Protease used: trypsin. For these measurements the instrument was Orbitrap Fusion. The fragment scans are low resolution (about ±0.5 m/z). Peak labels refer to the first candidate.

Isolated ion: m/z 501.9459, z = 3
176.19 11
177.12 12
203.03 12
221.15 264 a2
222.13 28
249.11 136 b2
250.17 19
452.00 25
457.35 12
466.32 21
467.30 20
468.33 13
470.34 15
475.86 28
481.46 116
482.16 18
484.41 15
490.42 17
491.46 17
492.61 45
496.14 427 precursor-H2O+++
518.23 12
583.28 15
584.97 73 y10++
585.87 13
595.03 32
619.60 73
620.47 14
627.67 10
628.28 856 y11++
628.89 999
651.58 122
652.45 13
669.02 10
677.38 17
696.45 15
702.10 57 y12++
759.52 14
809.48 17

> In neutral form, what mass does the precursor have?
Mass (neutral) 1502.816 Da, computed as (m/z − 1.00728) × 3.

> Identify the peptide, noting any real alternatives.
- TFSYPVLLLHGEK, 99%

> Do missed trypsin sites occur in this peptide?
Count: 0.